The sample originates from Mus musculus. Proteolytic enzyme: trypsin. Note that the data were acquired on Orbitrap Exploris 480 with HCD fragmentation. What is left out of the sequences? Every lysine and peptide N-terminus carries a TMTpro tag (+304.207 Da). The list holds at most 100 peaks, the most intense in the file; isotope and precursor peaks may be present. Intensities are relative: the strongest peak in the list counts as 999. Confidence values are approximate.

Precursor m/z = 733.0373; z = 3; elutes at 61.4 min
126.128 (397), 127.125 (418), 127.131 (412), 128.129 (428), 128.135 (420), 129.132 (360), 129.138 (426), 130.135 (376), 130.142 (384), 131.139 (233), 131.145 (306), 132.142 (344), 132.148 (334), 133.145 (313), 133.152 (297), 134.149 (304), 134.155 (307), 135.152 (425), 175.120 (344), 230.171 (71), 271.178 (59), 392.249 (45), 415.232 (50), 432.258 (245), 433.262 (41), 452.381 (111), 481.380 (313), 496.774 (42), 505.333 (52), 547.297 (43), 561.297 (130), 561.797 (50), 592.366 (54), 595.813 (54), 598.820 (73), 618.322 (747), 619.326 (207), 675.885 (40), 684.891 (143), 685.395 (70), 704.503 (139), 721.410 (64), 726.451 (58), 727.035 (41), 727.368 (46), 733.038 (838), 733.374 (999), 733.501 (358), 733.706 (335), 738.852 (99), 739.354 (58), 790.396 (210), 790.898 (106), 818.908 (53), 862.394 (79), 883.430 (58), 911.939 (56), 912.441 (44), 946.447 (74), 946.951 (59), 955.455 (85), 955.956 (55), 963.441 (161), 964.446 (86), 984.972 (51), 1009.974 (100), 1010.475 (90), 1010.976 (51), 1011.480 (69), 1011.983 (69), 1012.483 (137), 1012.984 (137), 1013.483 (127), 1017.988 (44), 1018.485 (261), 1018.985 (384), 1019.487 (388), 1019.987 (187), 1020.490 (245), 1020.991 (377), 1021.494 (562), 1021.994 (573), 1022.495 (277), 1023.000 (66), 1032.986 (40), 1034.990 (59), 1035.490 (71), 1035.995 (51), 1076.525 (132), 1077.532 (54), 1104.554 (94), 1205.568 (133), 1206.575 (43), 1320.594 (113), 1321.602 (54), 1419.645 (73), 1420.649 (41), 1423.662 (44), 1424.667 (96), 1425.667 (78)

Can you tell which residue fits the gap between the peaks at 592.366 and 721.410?
That is a gap of 129.044, so it matches glutamate (E) (residue mass 129.043).

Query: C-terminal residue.
Arginine, i.e. R.

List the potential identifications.
SLSERDELTEDGEGSIR (99%)

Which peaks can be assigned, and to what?
precursor+++ 13C at 733.374; precursor+++ at 733.038; y6 at 618.322; tag reporter at 128.129; tag reporter at 129.138; tag reporter at 135.152; tag reporter at 128.135; tag reporter at 127.125; tag reporter at 127.131; tag reporter at 126.128; tag reporter at 130.142; tag reporter at 130.135; tag reporter at 129.132; tag reporter at 132.142; y1 at 175.120; precursor+++ 13C2 at 733.706; tag reporter at 132.148; tag reporter at 133.145; tag reporter at 134.155; tag reporter at 131.145; tag reporter at 134.149; tag reporter at 133.152; y4 at 432.258; tag reporter at 131.139; b11++ at 790.396; y6 13C at 619.326; y9 at 963.441; y11 at 1205.568; y10 at 1076.525; y5 at 561.297; y12 at 1320.594; b11++ 13C at 790.898; y13++ at 738.852; b7-NH3 at 1104.554; y9 13C at 964.446; b15++ at 955.455; y8 at 862.394; b15-H2O++ at 946.447; b4 at 721.410; y2-NH3 at 271.178; b15-H2O++ 13C at 946.951; b13++ at 883.430; y13++ 13C at 739.354; b14++ at 911.939; b15++ 13C at 955.956; y10 13C at 1077.532; b3 at 592.366; y12 13C at 1321.602; b12++ at 818.908; b2 at 505.333; y4-NH3 at 415.232; precursor-H2O+++ 13C at 727.368; b1 at 392.249; b14++ 13C at 912.441; y11 13C at 1206.575; b6++ at 496.774; precursor-H2O+++ at 727.035; y4 13C at 433.262

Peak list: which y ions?
y1, y4, y5, y6, y8, y9, y10, y11, y12 and y13.

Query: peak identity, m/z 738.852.
Peak m/z 738.852 -> y13++: the last 13 residues (RDELTEDGEGSIR), charge 2+.

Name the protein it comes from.
SH3 and cysteine-rich domain-containing protein 2 (Stac2, Q8R1B0), residues 232 to 248.

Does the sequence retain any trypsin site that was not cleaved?
1; cleavage was missed after R5.